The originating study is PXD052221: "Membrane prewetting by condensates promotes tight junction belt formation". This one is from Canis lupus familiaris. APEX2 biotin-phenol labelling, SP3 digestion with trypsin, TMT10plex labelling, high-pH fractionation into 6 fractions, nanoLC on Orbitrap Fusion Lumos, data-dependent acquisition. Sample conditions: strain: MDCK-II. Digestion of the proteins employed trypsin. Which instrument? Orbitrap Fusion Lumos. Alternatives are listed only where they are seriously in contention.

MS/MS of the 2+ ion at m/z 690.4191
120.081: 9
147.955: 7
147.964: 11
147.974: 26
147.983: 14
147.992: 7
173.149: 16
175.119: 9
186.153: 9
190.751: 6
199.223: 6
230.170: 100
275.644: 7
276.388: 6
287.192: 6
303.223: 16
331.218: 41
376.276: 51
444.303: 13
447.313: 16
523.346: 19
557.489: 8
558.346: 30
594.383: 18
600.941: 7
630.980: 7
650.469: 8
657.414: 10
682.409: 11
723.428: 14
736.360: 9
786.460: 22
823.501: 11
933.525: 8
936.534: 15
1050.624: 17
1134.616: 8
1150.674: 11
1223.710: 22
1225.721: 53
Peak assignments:
376.28: y1
447.31: y2
594.38: y3
723.43: y4
936.53: y6
331.22: b1
444.30: b2
558.35: b3
657.41: b4
786.46: b5
933.53: b6
303.22: a1
120.08: F immonium
230.17: intact tag
Putative peptide: (tmt)-TINVEFAK(tmt) (confidence 99%)
Calculated monoisotopic mass: 1378.8226 Da
Precursor mass error: +0.8 ppm
Explained intensity: 53%
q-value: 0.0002
Precursor neutral mass: 1378.824 Da
Order taken from the database: none